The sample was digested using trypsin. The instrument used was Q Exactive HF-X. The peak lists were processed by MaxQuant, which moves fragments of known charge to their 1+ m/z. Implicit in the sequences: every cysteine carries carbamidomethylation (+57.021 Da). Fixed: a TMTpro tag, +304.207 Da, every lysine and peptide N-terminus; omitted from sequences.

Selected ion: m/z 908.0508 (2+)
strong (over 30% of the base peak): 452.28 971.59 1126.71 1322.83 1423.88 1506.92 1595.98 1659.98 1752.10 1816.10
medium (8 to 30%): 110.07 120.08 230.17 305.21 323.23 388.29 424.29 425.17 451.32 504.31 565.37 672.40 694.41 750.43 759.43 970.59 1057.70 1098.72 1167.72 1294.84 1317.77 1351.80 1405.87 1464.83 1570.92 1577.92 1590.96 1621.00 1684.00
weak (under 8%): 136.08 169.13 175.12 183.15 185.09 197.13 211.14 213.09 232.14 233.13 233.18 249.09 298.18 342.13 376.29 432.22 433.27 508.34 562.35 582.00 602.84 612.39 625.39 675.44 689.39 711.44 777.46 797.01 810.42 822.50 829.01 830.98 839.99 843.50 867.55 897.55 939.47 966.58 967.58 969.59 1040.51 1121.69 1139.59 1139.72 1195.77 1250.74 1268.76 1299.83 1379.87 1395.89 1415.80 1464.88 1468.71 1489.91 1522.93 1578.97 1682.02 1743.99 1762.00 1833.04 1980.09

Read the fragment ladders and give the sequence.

Charge 2+ and m/z 908.0508 put the neutral mass of the precursor at 1814.087 Da.

Reading from the C-terminal end, the y series starts at water plus a proton (19.018):
y? 689.39: +670.37 = a gap of unknown composition
y? 1121.69: +432.30 = K(+304.21)
y? 1250.74: +129.05 = E
Beyond the last y ion, up to the whole peptide (MH+): 564.35 = a gap that may be F + L/I, after taking off the terminal +304.21 (this step gives no order)

With a proton (1.007) as the starting point, the b ladder from the N-terminus reads:
b1 452.28: +451.27 = F with the terminal +304.21
b2 565.37: +113.09 = L/I
b3 694.41: +129.04 = E
b4 1126.71: +432.30 = K(+304.21)
b6 1322.83: +196.12 = a gap that may be P + V (this step gives no order)
b7 1423.88: +101.05 = T
b8 1570.92: +147.04 = M(+15.99)
b9 1684.00: +113.08 = L/I
Step from the last b ion to MH+ less water: 113.08 = L/I

Result: FLEK[gap 196.12]TM[Oxidation]LL, incomplete where a mass is shown. Leu and Ile weigh the same, so both are written L.

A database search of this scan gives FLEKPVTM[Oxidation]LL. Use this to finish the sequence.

196.12: PV, 196.121 by calculation
Peptide mass: 1814.087 Da (calculated).

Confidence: firm
Fragment assignments: 120.08 (imm. F), 298.18 (int PVT), 305.21 (cleaved tag), 424.29 (a1), 452.28 (b1), 565.37 (b2), 612.39 (b5²⁺), 625.39 (y6-CH4SO), 675.44 (int LEK), 689.39 (y6), 694.41 (b3), 1057.70 (y7-CH4SO), 1098.72 (a4), 1121.69 (y7), 1126.71 (b4), 1250.74 (y8), 1294.84 (a6), 1299.83 (y9-CH4SO), 1322.83 (b6), 1395.89 (a7), 1405.87 (b7-H2O), 1423.88 (b7), 1506.92 (b8-CH4SO), 1570.92 (b8), 1684.00 (b9)